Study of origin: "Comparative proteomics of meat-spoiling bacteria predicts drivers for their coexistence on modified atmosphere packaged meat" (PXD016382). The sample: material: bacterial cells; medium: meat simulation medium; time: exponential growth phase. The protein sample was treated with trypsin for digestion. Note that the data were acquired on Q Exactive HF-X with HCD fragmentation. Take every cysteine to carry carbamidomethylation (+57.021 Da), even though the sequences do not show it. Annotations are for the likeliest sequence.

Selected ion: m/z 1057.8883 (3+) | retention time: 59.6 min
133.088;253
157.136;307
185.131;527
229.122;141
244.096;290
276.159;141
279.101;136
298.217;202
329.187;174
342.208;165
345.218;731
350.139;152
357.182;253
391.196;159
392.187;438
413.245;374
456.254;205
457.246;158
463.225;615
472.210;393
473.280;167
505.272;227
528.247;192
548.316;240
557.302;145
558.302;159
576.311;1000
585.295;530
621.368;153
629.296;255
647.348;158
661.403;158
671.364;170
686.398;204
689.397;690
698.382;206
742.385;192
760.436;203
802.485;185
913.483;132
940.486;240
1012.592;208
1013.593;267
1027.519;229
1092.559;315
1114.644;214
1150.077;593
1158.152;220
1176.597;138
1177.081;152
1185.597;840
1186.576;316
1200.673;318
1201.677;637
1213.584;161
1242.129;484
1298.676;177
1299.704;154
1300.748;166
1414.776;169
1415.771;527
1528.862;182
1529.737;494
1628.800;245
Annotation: 276.159 (y2), 528.247 (y4), 629.296 (y5), 742.385 (y6), 940.486 (y8), 1027.519 (y9), 1213.584 (y11), 1529.737 (y15), 1628.800 (y16), 1092.559 (y22²⁺), 1150.077 (y23²⁺), 1185.597 (y24²⁺), 1242.129 (y25²⁺), 1298.676 (y26²⁺), 185.131 (b2), 298.217 (b3), 413.245 (b4), 576.311 (b5), 689.397 (b6), 802.485 (b7), 1176.597 (y24-H2O²⁺), 1177.081 (y24-NH3²⁺), 558.302 (b5-H2O), 157.136 (a2), 548.316 (a5), 661.403 (a6), 229.122 (internal-ID), 244.096 (internal-AN[Deamidated]G), 279.101 (internal-DY), 342.208 (internal-LID), 357.182 (internal-LAN[Deamidated]G), 392.187 (internal-IDY), 505.272 (internal-LIDY)
Likeliest peptide: ALIDYLLAN[Deamidated]GTQGLVVGGTTGESPTLTHDEK
Probability correct: 0.98
Formula: C138H223N35O50
Calculated monoisotopic mass: 3170.5983 Da
Share of listed intensity explained: 56%
Bonds covered: 17 of 30
Stretches of unproven order: A1-L2, G10-V15, G17-T20, G21-E22, P24-T25, H28-D29, E30-K31